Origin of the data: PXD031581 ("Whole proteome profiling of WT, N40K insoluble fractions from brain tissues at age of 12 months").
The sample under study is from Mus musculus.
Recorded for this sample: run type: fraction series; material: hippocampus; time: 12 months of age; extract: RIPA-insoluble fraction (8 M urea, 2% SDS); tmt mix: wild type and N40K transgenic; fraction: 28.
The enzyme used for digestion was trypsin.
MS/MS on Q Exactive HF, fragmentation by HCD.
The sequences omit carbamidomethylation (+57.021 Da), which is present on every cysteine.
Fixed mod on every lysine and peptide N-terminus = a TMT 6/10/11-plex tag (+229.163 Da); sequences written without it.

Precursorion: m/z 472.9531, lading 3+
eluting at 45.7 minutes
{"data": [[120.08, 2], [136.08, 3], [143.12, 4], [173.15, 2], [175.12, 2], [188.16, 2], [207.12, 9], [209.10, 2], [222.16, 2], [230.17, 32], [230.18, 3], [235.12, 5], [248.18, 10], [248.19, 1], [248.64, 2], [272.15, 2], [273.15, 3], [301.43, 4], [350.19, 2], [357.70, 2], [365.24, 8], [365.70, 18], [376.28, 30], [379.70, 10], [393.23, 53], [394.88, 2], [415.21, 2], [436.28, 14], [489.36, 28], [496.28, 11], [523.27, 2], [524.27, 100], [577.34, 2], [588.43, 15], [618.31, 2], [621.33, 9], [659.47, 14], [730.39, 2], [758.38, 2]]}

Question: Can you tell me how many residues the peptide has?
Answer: The peptide is 8 residues long.

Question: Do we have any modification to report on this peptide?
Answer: The answer is no.

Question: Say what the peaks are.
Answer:
376.28,y1
489.36,y2
588.43,y3
659.47,y4
393.23,b1
524.27,b2
621.33,b3
758.38,b4
379.70,b4 2+
415.21,b5 2+
365.24,a1
496.28,a2
730.39,a4
207.12,PH-CO internal
209.10,HA internal
235.12,PH internal
136.08,imm Y
230.17,cleaved tag

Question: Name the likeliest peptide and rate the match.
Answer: {"YMPHAVLK": 0.99}